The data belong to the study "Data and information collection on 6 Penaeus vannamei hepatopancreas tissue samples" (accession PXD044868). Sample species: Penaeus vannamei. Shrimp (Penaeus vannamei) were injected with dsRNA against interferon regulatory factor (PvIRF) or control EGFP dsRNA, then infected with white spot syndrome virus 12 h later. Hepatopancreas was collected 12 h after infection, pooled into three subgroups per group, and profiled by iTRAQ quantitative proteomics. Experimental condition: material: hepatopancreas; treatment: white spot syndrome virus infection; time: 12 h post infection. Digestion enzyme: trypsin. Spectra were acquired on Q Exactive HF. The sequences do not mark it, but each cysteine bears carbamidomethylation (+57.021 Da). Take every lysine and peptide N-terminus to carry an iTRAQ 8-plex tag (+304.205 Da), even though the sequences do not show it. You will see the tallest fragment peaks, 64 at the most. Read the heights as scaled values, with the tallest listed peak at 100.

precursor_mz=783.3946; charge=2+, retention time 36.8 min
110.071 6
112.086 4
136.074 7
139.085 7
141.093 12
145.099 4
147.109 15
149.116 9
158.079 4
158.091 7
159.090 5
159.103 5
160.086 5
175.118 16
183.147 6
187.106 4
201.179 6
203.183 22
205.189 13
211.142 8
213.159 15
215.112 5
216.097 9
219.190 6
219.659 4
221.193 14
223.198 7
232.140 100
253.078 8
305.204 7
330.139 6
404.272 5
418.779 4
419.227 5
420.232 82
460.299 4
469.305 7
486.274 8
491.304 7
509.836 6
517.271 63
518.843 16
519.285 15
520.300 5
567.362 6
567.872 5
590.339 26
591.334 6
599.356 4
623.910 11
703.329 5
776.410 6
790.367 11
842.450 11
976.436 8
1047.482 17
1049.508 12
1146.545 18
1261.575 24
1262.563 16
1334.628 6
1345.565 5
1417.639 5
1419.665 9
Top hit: DVAWSADGIDGR
Confidence in the match: 0.99
Mods: only the fixed ones
Calculated mass: 1564.7788 Da
Bond coverage: 8 of 11
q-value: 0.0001
Source protein: Putative di-N-acetylchitobiase-like isoform X1 (C7M84_022417, A0A423U6L8)
Protein positions: 55-66
Protein's organism: Penaeus vannamei
Peptide ends: one end was not made by the enzyme
Ion assignments: [(112.086, "R-NH3 immonium"), (158.091, "y_1-NH3"), (159.090, "W immonium"), (175.118, "y_1"), (215.112, "y_2-NH3"), (232.140, "y_2"), (330.139, "y_3-NH3"), (420.232, "b_1"), (491.304, "a_2"), (517.271, "y_5"), (590.339, "b_3"), (703.329, "y_7"), (776.410, "b_4"), (790.367, "y_8"), (976.436, "y_9"), (1047.482, "y_10"), (1049.508, "b_7"), (1146.545, "y_11"), (1334.628, "b_10")]